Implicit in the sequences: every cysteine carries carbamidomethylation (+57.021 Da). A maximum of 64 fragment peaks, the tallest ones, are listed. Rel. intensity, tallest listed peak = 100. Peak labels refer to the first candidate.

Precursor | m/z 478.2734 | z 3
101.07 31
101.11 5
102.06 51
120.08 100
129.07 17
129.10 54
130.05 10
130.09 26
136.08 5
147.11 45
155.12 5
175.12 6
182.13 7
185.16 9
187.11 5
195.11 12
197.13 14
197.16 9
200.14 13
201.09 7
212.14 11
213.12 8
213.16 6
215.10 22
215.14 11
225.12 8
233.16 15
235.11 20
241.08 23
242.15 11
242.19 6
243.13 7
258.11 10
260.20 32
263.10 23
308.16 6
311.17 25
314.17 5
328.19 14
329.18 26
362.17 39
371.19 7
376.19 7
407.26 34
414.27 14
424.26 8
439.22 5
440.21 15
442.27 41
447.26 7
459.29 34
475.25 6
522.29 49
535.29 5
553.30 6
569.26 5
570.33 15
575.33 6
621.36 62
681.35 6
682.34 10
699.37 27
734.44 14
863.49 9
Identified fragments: immonium Q (101.07) | a1 (101.11) | immonium E (102.06) | immonium F (120.08) | y1-H2O (129.10) | y1-NH3 (130.09) | y1 (147.11) | b2-H2O (182.13) | internal IV-CO (185.16) | internal VD-CO (187.11) | b2 (200.14) | internal AE (201.09) | b4-NH3++ (213.12) | internal IV (213.16) | internal VD (215.10) | internal EL-CO (215.14) | internal EL-H2O (225.12) | internal DF-CO (235.11) | internal LQ (242.15) | y2-H2O (242.19) | internal EL (243.13) | internal QE (258.11) | y2 (260.20) | internal DF (263.10) | b3-H2O (311.17) | internal AEL (314.17) | internal IVD (328.19) | b3 (329.18) | internal VDF (362.17) | internal ELQ (371.19) | internal DFL (376.19) | y3 (407.26) | a4 (414.27) | b4-H2O (424.26) | b4 (442.27) | b8-H2O++ (447.26) | internal IVDF (475.25) | y4 (522.29) | b5-NH3 (553.30) | b5 (570.33) | y5 (621.36) | b6-H2O (681.35) | b6-NH3 (682.34) | b6 (699.37) | y6 (734.44) | y7 (863.49)
Rank 1: KAELQEIVDFLK (confident, 99%)
Error: +0.7 ppm; Bond coverage: 10 of 11; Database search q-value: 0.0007

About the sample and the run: The sample analysed here came from Synechococcus elongatus PCC 7942 = FACHB-805. Experimental condition: strain: PCC 7942; material: isolated thylakoid membranes; genotype: wild type; medium: BG11; treatment: growth light (40 µmol photons m-2 s-1); time: 14 days. Digested with trypsin. The data come from Q Exactive.